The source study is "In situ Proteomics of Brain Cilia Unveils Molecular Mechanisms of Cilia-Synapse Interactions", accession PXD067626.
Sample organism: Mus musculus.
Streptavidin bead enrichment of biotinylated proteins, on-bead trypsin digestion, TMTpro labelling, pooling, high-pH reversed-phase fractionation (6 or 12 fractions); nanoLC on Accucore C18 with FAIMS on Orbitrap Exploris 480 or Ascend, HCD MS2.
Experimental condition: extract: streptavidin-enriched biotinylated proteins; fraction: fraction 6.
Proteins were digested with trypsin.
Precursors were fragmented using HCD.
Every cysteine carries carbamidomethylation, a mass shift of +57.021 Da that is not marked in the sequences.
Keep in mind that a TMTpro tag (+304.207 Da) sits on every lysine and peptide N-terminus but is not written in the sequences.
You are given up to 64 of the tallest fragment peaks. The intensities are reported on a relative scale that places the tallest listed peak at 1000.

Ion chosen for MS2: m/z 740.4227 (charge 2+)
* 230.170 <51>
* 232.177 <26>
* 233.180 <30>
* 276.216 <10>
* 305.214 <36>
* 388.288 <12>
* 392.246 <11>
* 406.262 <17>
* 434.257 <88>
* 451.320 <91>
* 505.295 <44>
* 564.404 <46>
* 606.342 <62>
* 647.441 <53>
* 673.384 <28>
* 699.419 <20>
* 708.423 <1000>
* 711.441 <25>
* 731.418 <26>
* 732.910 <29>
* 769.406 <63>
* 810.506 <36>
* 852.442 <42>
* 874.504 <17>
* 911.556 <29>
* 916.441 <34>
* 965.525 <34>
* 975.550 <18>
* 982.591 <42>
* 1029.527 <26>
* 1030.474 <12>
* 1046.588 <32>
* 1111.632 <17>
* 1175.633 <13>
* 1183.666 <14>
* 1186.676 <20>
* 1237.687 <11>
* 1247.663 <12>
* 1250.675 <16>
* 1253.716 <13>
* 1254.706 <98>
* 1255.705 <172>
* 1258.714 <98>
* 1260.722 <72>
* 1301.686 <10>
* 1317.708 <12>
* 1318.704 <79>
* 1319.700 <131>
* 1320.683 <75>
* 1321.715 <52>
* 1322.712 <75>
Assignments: y_1+ +K at 451.320, y_2+ +L at 564.404, y_3+ +M[+15.9949] at 711.441, y_4+ +Y at 874.504, y_5+ +T at 975.550, y_6+ +A at 1046.588, b_1+ +E at 434.257, b_2+ +A at 505.295, b_3+ +T at 606.342, b_4+ +Y at 769.406, b_5+ +M[+15.9949] at 916.441, b_6+ +L at 1029.527, y_3-CH4SO+ at 647.441, y_4-CH4SO+ at 810.506, y_5-CH4SO+ at 911.556, y_6-CH4SO+ at 982.591, b_5-CH4SO+ at 852.442, b_6-CH4SO+ at 965.525, a_1+ at 406.262, prec-CH4SO++ at 708.423, prec-H2O++ at 731.418, tag ion at 305.214
Candidate: EATYM[+15.9949]LK [0.99]
Matched intensity: 60%
Bond coverage: 6 of 6
Observed mass: 1478.831 Da
Order taken from the database: none